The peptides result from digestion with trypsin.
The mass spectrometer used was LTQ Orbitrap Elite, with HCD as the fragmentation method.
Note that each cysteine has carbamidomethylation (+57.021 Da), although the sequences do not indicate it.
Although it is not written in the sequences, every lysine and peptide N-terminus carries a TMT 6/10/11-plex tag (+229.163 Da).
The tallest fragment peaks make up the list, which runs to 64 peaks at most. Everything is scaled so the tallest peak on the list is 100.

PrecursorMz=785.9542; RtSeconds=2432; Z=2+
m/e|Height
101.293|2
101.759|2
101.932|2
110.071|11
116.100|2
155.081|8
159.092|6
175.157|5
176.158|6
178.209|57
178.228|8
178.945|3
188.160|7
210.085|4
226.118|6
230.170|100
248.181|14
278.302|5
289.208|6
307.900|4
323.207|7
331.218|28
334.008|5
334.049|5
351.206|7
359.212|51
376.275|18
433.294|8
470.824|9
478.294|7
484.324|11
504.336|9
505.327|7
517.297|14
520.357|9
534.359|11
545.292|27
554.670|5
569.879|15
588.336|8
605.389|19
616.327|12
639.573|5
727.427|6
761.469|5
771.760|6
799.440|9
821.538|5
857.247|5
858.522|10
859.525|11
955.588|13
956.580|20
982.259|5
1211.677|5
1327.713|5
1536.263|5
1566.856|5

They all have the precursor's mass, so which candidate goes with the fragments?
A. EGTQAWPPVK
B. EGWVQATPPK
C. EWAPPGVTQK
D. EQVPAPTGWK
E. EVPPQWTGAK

EWAPPGVTQK, listed as C.

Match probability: 99%
Fragment annotation: 159.092: W immonium, 230.170: tag ion, 331.218: a1, 359.212: b1, 376.275: y1, 478.294: y7++, 504.336: y2, 517.297: a2, 545.292: b2, 588.336: a3, 605.389: y3, 616.327: b3, 761.469: y5, 858.522: y6, 955.588: y7